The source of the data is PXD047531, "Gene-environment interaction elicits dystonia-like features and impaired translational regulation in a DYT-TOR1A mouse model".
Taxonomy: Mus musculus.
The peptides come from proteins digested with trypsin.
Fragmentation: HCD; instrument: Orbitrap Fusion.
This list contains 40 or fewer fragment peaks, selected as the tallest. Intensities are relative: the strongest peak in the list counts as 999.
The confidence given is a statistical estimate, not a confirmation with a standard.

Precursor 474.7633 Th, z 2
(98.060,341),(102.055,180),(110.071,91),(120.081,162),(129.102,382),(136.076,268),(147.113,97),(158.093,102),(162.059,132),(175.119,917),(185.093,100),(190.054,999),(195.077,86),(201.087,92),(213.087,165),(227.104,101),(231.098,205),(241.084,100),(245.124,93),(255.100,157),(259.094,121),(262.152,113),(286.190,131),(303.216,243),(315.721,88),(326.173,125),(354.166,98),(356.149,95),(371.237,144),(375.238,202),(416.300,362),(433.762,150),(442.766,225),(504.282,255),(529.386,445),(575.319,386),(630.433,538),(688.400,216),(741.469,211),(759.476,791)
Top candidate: [+42.0106]-M[+15.9949]ETLLKR (99%)
Modifications: acetylation on the N-terminus and oxidation on M1; Theoretical neutral mass: 947.5110 Da; Mass error: +1.1 ppm; Matched intensity: 63%; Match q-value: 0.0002; Protein's organism: Mus musculus; Neutral mass: 947.512 Da
Fragment matches: 102.055: imm E, 158.093: y1-NH3, 162.059: a1, 175.119: y1, 190.054: b1, 213.087: internal ET-H2O, 231.098: internal ET, 255.100: b2-CH4SO, 286.190: y2-NH3, 303.216: y2, 315.721: y5²⁺, 356.149: b3-CH4SO, 371.237: y6-H2O²⁺, 416.300: y3, 442.766: precursor-CH4SO²⁺, 529.386: y4, 630.433: y5, 741.469: y6-H2O, 759.476: y6